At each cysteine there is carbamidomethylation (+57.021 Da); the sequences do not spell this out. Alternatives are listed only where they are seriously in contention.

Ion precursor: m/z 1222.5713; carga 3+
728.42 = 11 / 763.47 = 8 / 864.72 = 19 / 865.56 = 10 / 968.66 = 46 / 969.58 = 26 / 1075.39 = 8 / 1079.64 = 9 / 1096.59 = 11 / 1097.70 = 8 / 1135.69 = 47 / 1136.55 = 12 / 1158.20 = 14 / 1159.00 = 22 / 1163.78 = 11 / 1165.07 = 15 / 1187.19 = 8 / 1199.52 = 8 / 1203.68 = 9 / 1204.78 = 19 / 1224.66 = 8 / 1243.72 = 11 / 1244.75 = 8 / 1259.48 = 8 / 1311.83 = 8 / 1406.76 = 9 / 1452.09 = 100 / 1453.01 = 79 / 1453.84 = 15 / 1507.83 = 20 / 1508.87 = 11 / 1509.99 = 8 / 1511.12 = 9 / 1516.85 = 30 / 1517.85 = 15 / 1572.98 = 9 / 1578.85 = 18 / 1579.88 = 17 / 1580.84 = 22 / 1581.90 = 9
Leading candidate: SSSPFQEPNTAIYDSYLAWTYFQPMDVHIEK isolated at M+1 80% or SSSPFQEPN[Deamidated]TAIYDSYLAWTYFQPMDVHIEK 10% or another sequence or form 10%
Protein's organism: Trypanosoma brucei | Observed mass: 3664.692 Da (M+1 peak)
Marked peaks, assuming the first:
- y8, 968.66
- y9, 1096.59
- y10, 1243.72
- y11, 1406.76
- y12, 1507.83
- y19^2, 1203.68
- y24^2, 1452.09
- y28^3, 1135.69
- b7, 763.47
- b10, 1075.39
- b12, 1259.48
- b19^2 or y9-NH3, 1079.64
- y8 iso1, 969.58
- y9 iso1, 1097.70
- y10 iso1, 1244.75
- y12 iso1, 1508.87

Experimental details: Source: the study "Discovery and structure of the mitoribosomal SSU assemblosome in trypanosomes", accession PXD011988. Sample source (organism): Trypanosoma brucei brucei TREU927. Conditions of this sample: strain: TREU927; material: affinity-purified mitoribosomal small subunit assembly intermediate. The peptides result from digestion with trypsin. Instrument of acquisition: LTQ Orbitrap Elite. Fragment masses are of low resolution, good to about 0.5 m/z.